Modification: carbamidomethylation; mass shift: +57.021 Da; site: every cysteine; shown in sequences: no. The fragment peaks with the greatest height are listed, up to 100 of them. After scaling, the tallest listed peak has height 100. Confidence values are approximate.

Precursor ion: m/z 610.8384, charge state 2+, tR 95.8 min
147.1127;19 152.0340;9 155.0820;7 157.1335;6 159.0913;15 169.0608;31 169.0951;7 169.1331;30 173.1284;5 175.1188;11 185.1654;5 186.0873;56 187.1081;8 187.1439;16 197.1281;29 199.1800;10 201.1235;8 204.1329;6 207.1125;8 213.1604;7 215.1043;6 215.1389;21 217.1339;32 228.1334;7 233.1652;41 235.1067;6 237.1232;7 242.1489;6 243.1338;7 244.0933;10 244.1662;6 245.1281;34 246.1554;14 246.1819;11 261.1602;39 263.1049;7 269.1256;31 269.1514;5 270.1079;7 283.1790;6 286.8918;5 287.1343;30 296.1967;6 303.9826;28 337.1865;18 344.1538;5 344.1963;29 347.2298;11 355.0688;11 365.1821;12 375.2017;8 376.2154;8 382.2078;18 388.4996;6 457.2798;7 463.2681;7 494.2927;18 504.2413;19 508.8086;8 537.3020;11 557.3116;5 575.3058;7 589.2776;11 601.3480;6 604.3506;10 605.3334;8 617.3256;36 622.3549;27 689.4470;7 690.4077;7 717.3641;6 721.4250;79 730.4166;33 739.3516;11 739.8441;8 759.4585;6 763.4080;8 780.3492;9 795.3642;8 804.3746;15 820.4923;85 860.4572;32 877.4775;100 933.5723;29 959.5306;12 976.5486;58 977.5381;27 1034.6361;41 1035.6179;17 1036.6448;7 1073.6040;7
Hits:
1. FPVFLIEEAR, secure, 99%
PTMs: none
Precursor mass error: +1.7 ppm
Intensity explained: 29%
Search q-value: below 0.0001
Residues the ladder does not order: none
What each peak is:
175.1188: y1
217.1339: a2
245.1281: b2
246.1554: y2
344.1963: b3
375.2017: y3
457.2798: internal PVFL
504.2413: y4
537.3020: y9 2+
604.3506: b5
617.3256: y5
730.4166: y6
860.4572: y7-NH3
877.4775: y7
959.5306: y8-NH3
976.5486: y8
1073.6040: y9
Probably mixed in: GQTLVVQFTVK, charge 2, m/z 610.35; its peaks: y1 147.1127, b2 186.0873, y2 246.1819, b3 287.1343, y3 347.2298, y5 622.3549, y6 721.4250, y7 820.4923, y8 933.5723

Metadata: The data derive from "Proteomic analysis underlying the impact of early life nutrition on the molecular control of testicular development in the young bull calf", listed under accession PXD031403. Source organism: Bos taurus. Recorded for this sample: material: testes parenchyma. Proteins were proteolysed with trypsin. Fragmentation by HCD; spectra measured on Q Exactive.